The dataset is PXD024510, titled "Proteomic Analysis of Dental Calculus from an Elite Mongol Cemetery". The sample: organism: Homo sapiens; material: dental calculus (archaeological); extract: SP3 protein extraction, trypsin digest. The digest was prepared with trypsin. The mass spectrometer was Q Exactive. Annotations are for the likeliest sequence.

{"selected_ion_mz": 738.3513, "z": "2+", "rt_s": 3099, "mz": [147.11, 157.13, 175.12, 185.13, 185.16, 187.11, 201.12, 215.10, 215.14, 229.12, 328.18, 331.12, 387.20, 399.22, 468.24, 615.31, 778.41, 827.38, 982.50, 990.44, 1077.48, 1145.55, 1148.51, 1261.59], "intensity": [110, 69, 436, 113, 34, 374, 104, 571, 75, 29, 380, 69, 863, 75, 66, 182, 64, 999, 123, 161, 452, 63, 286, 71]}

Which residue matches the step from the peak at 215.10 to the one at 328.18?
The step is 113.08; leucine or isoleucine (L/I) has residue mass 113.08 and matches it.

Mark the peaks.
175.12 [y(1) +R] | 387.20 [y(3) +PD] | 615.31 [y(5) +LD] | 827.38 [y(7) +PD] | 990.44 [y(8) +Y] | 1077.48 [y(9) +S] | 1148.51 [y(10) +A] | 1261.59 [y(11) +L] | 215.10 [b(2) +DV] | 328.18 [b(3) +L] | 399.22 [b(4) +A] | 468.24 [b(5)-H2O] | 187.11 [a(2)] | 157.13 [internal LA-CO] | 185.13 [internal LA] | 201.12 [internal DL-CO] | 229.12 [internal DL]

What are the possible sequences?
DVLASYPDLDPDR
Chance of being right: 90%
Next best: none

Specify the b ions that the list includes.
b2, b3 and b4.

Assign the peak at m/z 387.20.
The peak at m/z 387.20 is the ion y(3), which here means the last 3 residues (PDR), charge 1+.

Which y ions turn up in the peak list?
y1, y3, y5, y7, y8, y9, y10 and y11.